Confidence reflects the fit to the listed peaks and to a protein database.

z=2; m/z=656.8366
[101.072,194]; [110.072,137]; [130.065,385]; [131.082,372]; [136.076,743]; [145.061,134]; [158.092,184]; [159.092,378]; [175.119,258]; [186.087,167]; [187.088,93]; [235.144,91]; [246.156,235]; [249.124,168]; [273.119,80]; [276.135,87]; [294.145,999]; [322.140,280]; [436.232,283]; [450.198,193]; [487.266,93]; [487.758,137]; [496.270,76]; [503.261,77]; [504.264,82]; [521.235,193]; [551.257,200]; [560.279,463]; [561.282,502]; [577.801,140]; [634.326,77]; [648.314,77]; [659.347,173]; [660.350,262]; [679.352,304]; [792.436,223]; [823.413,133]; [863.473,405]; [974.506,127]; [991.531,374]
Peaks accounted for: 175.119 y1 | 436.232 y3 | 551.257 y4 | 679.352 y5 | 792.436 y6 | 863.473 y7 | 991.531 y8 | 496.270 y8 2+ | 577.801 y9 2+ | 322.140 b2 | 450.198 b3 | 521.235 b4 | 634.326 b5 | 158.092 y1-NH3 | 974.506 y8-NH3 | 487.266 y8-H2O 2+ | 487.758 y8-NH3 2+ | 131.082 a1 | 294.145 a2 | 101.072 immonium Q | 136.076 immonium Y
Likeliest peptide: [+57.0215]-TYQAIKDFNR (fair)
Measured neutral mass: 1311.659 Da

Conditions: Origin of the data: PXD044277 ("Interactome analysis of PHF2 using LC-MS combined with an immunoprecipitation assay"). The sample was sourced from Homo sapiens. The study seeks proteins that interact with the histone demethylase PHF2 in liver cancer cells. HepG2 cells expressing Flag/SBP-tagged PHF2 were lysed, and PHF2 complexes were pulled down with either anti-Flag or streptavidin affinity beads, then identified by LC-MS/MS. Experimental condition: strain: HepG2; material: cells; genotype: overexpression of Flag/SBP-tagged PHF2; extract: streptavidin affinity pull-down; treatment: bait: Flag/SBP-PHF2. Digestion of the proteins employed trypsin. The instrument in this experiment was Q Exactive; ions were fragmented by HCD.